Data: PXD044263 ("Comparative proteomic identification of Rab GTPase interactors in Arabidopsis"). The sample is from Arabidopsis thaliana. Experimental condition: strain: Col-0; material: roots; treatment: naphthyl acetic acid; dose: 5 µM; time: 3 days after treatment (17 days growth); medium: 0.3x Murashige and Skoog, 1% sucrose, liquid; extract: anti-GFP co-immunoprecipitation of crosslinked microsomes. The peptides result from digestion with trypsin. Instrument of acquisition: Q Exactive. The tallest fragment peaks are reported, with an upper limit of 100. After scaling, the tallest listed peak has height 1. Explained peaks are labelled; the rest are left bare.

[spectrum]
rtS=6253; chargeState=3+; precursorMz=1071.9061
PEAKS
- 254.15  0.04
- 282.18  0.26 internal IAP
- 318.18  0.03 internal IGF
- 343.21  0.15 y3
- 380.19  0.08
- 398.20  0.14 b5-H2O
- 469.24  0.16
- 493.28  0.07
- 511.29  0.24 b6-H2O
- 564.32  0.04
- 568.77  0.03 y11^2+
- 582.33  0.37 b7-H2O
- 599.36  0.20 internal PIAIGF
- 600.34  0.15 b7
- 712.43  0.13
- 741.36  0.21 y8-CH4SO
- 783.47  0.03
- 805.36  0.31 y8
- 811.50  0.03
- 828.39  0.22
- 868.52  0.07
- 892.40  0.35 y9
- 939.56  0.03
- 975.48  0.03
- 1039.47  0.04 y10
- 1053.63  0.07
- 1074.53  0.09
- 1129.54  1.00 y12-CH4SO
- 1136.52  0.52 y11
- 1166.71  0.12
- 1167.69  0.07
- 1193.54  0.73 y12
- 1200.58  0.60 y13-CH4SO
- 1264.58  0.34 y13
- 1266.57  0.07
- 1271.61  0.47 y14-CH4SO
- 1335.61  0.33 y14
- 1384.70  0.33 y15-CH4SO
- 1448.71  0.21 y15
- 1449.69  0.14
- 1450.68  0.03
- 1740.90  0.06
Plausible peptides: {"GSLGTIAPIAIGFIVGANILAAGPFSGGSM(+15.99)NPAR": 0.90}
Modified residues: oxidation on M30 | Chemical formula: C144H233N39O42S | Error: -1.6 ppm | Intensity explained: 82% | Cleavages seen: 10 of 33 | Neutral mass: 3212.696 Da